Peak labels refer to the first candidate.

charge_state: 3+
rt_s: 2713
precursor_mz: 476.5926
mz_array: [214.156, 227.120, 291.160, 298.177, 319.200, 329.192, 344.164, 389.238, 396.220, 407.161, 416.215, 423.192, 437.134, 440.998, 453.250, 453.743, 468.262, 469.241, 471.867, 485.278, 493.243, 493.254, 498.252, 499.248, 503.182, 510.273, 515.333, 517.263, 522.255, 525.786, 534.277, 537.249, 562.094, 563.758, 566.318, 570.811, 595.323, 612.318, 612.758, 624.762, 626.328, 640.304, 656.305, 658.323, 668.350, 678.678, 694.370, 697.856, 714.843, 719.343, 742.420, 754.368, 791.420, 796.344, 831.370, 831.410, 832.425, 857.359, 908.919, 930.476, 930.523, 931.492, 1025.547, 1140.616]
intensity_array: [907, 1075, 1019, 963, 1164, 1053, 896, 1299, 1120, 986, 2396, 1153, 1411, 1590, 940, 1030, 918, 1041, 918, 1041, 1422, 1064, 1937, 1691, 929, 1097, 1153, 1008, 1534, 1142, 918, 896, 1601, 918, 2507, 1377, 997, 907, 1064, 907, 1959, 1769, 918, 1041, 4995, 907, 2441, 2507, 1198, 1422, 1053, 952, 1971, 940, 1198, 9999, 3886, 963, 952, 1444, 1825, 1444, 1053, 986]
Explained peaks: 668.35: y6; 831.41: y7; 416.22: y7++; 930.48: y8; 1140.62: y10; 570.81: y10++; 930.52: b9; 1025.55: y9-H2O; 742.42: b7-H2O; 298.18: SPL internal
Candidate: LSSPLVYGLGEHR
Certainty: 90%
Modified residues: none
Error: -0.6 ppm
Matched intensity: 27%

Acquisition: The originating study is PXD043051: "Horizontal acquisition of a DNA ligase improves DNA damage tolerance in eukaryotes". organism=Adineta vaga. Experimental condition: material: whole animal soluble protein extract. The proteins were cleaved with trypsin. Acquired on timsTOF Pro.